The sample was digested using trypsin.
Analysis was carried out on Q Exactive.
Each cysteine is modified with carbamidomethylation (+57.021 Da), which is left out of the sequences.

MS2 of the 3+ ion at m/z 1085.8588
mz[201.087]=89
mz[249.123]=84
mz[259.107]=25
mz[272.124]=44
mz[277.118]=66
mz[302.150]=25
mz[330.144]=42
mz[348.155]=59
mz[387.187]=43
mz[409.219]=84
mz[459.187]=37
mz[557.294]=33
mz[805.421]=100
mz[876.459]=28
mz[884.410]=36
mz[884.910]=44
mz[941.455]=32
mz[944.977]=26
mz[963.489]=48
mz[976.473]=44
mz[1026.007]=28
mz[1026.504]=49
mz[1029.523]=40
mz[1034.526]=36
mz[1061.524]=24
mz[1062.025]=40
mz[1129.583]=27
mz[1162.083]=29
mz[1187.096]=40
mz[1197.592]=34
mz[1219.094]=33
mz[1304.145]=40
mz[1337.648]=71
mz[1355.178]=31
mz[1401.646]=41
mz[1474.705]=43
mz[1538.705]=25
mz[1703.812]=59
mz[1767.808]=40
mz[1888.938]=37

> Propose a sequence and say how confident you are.
1. EFAEATGIDSLAVAIGTAHGM[Oxidation]YASAPALDFSR [almost certain, 99%]

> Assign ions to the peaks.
{"409.219": "y(3)", "805.421": "y(7)", "876.459": "y(8)", "963.489": "y(9)", "1034.526": "y(10)", "1197.592": "y(11)", "1401.646": "y(13)", "1538.705": "y(14)", "1767.808": "y(17)", "884.410": "y(17)^2", "976.473": "y(19)^2", "1026.007": "y(20)^2", "1061.524": "y(21)^2", "1219.094": "y(24)^2", "1304.145": "y(26)^2", "277.118": "b(2)", "348.155": "b(3)", "1337.648": "y(13)-CH4SO", "1474.705": "y(14)-CH4SO", "1703.812": "y(17)-CH4SO", "1029.523": "y(21)-CH4SO^2", "1187.096": "y(24)-CH4SO^2", "259.107": "b(2)-H2O", "330.144": "b(3)-H2O", "459.187": "b(4)-H2O", "249.123": "a(2)", "201.087": "AE internal", "272.124": "AEA internal", "387.187": "TGID internal", "884.910": "y(17)^2 iso1", "1026.504": "y(20)^2 iso1", "1062.025": "y(21)^2 iso1"}

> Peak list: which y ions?
y3, y7, y8, y9, y10, y11, y13, y14, y17, y19, y20, y21, y24 and y26.

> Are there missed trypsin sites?
There are none.

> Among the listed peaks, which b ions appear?
b2 and b3.